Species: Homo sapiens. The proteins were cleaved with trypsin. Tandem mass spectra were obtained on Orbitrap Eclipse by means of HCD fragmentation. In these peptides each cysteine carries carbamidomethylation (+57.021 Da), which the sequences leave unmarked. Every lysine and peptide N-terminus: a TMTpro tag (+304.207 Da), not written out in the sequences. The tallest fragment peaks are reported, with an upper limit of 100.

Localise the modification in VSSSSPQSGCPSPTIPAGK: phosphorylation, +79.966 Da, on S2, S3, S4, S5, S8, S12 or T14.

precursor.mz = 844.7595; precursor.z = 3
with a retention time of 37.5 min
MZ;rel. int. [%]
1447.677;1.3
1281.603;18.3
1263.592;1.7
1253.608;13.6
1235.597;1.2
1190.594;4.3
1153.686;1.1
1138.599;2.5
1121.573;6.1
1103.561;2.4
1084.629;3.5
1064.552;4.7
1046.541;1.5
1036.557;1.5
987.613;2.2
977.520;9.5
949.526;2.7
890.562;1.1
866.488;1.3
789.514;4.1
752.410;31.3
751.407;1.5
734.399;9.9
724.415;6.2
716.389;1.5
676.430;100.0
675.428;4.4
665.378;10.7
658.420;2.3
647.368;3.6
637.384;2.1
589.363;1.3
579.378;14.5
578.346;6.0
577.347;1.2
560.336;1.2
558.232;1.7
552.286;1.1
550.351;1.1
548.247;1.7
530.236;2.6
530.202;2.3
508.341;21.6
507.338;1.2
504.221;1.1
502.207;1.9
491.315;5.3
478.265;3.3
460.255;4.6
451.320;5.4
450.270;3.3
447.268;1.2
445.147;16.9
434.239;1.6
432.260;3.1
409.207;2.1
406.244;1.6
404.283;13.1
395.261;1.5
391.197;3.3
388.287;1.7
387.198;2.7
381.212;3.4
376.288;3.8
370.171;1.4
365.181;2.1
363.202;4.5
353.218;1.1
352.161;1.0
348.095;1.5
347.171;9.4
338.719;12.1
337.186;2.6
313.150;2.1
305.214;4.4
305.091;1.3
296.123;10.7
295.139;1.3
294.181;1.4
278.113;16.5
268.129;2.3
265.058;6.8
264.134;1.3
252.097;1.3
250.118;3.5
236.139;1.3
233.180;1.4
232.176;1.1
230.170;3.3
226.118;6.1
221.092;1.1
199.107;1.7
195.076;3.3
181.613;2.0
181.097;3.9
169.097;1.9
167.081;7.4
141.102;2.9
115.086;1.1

The site is S12: VSSSSPQSGCPS[Phospho]PTIPAGK. The ions y6 at 890.562 and y7 at 987.613 fit S12 and not T14. The site that agrees with b8 at 1064.552, b9 at 1121.573 and b10 at 1281.603 is S12 and not S8. Looking at b5 at 752.410, b7 at 977.520 and b10 at 1281.603, the match is with S12, not with S5.

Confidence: secure
Annotated peaks: y1 451.320; y2 508.341; y3 579.378; y4 676.430; y4++ 338.719; y5 789.514; y5++ 395.261; y6 890.562; y7 987.613; b1 404.283; b2 491.315; b3 578.346; b4 665.378; b5 752.410; b7 977.520; b8 1064.552; b9 1121.573; b10 1281.603; y4-H2O 658.420; y9-H3PO4 1153.686; y9-H3PO4++ 577.347; b3-H2O 560.336; b4-H2O 647.368; b5-H2O 734.399; b8-H2O 1046.541; b9-H2O 1103.561; b10-H2O 1263.592; b12-H3PO4 1447.677; a1 376.288; a3 550.351; a4 637.384; a5 724.415; a7 949.526; a8 1036.557; a10 1253.608; int. PA-CO 141.102; int. PA 169.097; int. PT-H2O 181.097; int. PT 199.107; int. PQ 226.118; int. PS[Phospho] 265.058; int. SPQ-H2O 295.139; int. SGC 305.091; int. SPQ 313.150; int. PQSG 370.171; int. PQSGC 530.202; whole tag 305.214